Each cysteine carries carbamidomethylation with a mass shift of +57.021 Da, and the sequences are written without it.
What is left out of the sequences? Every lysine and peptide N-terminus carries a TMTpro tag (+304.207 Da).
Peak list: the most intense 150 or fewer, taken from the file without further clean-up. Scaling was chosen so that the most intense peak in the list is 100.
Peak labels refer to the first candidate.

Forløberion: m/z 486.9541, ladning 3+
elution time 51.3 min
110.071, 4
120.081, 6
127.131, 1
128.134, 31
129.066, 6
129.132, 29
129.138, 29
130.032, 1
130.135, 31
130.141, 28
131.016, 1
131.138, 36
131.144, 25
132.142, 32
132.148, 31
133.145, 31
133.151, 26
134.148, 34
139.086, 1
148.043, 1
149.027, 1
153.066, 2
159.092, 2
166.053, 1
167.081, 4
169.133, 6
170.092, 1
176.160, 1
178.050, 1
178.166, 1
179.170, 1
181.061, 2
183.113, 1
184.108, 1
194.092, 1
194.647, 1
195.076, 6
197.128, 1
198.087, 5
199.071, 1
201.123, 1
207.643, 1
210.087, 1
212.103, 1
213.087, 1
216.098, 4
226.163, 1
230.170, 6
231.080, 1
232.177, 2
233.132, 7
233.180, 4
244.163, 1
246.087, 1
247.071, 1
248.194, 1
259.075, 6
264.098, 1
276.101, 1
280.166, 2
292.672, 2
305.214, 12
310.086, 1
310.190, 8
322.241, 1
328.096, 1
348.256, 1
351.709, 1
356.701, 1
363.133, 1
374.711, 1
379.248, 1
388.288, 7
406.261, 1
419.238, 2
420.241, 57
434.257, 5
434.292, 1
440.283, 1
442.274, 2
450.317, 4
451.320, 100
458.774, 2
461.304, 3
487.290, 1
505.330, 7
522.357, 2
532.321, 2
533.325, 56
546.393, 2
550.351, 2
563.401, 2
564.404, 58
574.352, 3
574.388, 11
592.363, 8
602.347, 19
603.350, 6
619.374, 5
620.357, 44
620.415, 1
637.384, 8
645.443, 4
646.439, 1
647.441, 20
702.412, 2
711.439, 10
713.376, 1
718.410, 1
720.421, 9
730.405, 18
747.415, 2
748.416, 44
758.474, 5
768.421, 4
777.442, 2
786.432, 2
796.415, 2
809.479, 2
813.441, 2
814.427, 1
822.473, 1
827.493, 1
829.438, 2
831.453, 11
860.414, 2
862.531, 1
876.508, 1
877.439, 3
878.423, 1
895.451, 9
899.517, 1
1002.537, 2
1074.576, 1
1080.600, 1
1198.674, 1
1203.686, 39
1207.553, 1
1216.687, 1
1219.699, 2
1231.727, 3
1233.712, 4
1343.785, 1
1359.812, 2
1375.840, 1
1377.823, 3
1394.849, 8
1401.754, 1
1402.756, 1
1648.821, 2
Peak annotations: 451.320 (y1), 564.404 (y2), 420.241 (b1), 533.325 (b2), 620.357 (b3), 748.416 (b4), 131.138 (reporter), 134.148 (reporter), 132.142 (reporter), 130.135 (reporter), 128.134 (reporter), 132.148 (reporter), 133.145 (reporter), 129.138 (reporter), 129.132 (reporter), 130.141 (reporter), 133.151 (reporter), 131.144 (reporter), 647.441 (y3-CH4SO), 602.347 (b3-H2O), 730.405 (b4-H2O), 305.214 (intact tag), 831.453 (b5-CH4SO), 711.439 (y3), 895.451 (b5), 720.421 (a4), 592.363 (a3), 505.330 (a2), 603.350 (b3-H2O 13C), 198.087 (internal SQ-H2O), 216.098 (internal SQ), 877.439 (b5-H2O), 546.393 (y2-H2O), 276.101 (internal QM[Oxidation]), 878.423 (b5-NH3), 862.531 (y5-CH4SO), 822.473 (y4-NH3), 434.292 (y1-NH3), 183.113 (internal LS-H2O), 201.123 (internal LS), 363.133 (internal SQM[Oxidation]), 226.163 (y1++), 127.131 (reporter)
Ranked matches:
- DLSQM[Oxidation]LK, 0.75
- DLSQM[Oxidation]IK, 0.25
Precursor neutral mass: 1457.840 Da

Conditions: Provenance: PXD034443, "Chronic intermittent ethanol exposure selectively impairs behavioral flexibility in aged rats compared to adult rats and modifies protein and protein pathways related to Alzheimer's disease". Organism(s): Rattus norvegicus. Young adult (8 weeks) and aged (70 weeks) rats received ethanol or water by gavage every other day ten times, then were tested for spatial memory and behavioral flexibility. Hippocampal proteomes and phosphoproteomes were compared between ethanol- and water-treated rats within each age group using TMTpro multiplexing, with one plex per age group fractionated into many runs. Experimental condition: material: hippocampus; time: aged (70 weeks old at start); tmt mix: ethanol gavage and water gavage rats; fraction: 11. The protease used was trypsin. What were the spectra measured on? Q Exactive HF.